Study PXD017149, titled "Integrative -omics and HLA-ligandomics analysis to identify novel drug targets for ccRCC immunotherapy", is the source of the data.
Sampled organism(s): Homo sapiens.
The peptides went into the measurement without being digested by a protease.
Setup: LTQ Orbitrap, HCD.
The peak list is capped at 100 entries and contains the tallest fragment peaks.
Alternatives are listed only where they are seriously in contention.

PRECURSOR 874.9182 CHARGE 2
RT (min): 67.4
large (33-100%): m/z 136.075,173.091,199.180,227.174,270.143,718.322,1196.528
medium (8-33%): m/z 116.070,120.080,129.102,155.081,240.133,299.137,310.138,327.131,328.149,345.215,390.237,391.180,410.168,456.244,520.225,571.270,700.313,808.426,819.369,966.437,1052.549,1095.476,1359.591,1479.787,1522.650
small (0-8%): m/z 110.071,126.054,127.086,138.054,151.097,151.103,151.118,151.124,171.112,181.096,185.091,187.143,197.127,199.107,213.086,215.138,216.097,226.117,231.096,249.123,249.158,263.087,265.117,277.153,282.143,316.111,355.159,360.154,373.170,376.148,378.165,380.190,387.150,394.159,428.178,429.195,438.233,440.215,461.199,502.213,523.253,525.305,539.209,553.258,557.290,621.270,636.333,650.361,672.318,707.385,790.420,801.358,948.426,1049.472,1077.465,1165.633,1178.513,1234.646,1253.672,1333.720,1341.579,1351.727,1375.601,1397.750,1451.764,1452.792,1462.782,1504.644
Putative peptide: LLYYTEFTPTEKDE, probability 0.99
Mods: none
Theoretical neutral mass: 1747.8192 Da
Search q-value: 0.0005
Source protein: Beta-2-microglobulin (B2M, P61769)
Position in protein: 84-97
Protein's organism: Homo sapiens
Neutral mass: 1747.822 Da
Stretches of unproven order: D13-E14
Assignments:
120.080,immonium F
136.075,immonium Y
171.112,internal-TP-28
181.096,internal-TP-18
199.107,internal-TP
199.180,a2
213.086,internal-TE-18
227.174,b2
231.096,internal-TE
249.123,internal-FT
249.158,internal-LY-28
263.087,y2
265.117,internal-YT
277.153,internal-LY
299.137,internal-YY-28
310.138,internal-PTE-18
327.131,internal-YY
328.149,internal-PTE
360.154,internal-TEF-18
373.170,y3-18
376.148,internal-YTE-18
378.165,internal-TEF
390.237,b3
391.180,y3
394.159,internal-YTE
410.168,internal-YYT-18
428.178,internal-YYT
429.195,internal-TPTE
440.215,internal-LYY
456.244,internal-PTEK
502.213,y4-18
520.225,y4
571.270,internal-PTEKD
621.270,y5
636.333,b5-18
700.313,y6-18
718.322,y6
801.358,y7-18
819.369,y7
948.426,y8-18
966.437,y8
1077.465,y9-18
1095.476,y9
1178.513,y10-18
1196.528,y10
1341.579,y11-18
1359.591,y11
1504.644,y12-18
1522.650,y12